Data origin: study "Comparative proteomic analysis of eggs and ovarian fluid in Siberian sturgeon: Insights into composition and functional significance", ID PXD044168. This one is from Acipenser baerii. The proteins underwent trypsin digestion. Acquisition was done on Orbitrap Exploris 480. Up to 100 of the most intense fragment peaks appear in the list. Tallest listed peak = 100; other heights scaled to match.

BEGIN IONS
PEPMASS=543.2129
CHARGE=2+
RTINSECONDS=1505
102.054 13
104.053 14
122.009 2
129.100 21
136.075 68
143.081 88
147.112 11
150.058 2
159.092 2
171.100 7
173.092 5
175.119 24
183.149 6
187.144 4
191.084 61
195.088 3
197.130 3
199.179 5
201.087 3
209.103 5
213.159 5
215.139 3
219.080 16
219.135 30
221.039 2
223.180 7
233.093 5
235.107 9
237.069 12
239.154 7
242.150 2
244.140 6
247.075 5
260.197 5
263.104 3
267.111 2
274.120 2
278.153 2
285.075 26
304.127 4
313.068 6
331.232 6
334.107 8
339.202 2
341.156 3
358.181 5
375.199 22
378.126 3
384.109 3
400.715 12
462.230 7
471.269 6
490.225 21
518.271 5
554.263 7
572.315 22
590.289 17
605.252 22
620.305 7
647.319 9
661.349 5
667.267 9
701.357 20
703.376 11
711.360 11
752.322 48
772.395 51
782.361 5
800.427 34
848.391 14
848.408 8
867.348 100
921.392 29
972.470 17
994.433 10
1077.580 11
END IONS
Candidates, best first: {"SMDFDDAER": "firm, 99%"}
Modified residues: none | Formula: C43H64N12O19S | Share of listed intensity explained: 33% | Bond coverage: 6 of 8 | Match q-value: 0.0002 | Measured neutral mass: 1084.411 Da | Order not shown by the fragments: S1-M2, A7-E8
Fragment assignments: 102.05 imm(E), 104.05 imm(M), 175.12 y1, 191.08 a2, 219.08 b2, 334.11 b3, 375.20 y3, 378.13 internal DFD, 490.23 y4, 605.25 y5, 752.32 y6, 867.35 y7
Probable second peptide in the scan: IGDPLQEGTR (2+, m/z 543.28): 462.23 y4, 590.29 y5, 703.38 y6, 800.43 y7, 972.47 y9